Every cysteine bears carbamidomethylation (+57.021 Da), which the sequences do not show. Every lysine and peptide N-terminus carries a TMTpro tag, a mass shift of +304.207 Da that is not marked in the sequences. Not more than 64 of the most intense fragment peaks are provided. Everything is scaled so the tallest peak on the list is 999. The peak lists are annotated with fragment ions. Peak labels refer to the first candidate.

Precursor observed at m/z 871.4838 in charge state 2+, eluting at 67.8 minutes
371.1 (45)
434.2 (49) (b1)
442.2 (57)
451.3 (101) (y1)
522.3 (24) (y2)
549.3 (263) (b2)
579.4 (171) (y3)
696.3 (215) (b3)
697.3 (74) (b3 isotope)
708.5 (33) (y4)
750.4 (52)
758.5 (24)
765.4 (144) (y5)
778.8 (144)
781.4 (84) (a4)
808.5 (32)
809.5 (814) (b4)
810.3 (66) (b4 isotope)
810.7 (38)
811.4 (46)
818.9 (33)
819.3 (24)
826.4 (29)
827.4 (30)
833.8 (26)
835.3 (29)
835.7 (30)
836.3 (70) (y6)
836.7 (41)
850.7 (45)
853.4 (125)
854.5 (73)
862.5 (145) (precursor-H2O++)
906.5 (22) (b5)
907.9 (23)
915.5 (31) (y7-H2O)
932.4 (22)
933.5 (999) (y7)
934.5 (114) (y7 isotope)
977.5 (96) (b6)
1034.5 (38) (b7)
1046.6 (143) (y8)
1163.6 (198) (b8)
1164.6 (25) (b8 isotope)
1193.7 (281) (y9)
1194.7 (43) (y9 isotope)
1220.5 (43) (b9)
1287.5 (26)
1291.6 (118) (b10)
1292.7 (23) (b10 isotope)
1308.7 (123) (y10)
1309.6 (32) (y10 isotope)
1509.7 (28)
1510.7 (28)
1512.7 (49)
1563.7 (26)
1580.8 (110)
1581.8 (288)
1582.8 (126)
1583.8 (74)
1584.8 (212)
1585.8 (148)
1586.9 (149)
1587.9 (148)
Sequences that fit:
- EDFLPAGEGAK (prob. 99%)
Monoisotopic mass: 1740.9543 Da
Mass error: -0.7 ppm
Matched intensity: 66%
Backbone bonds with an ion: 10 of 10
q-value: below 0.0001
Protein match: Protein serine/threonine kinase (KY5_4700, A0A291QDS2)
Species: Streptomyces formicae
Measured neutral mass: 1740.953 Da
Residues whose order the peaks leave open: none

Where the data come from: Source species: Streptomyces formicae. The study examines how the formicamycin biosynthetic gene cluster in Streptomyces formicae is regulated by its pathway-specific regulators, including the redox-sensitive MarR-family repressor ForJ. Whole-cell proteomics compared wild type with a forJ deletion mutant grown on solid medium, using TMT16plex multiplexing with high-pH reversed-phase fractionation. Proteins were subjected to digestion with trypsin. Setup: Orbitrap Eclipse, CID. Fragment masses are of low resolution, good to about 0.5 m/z.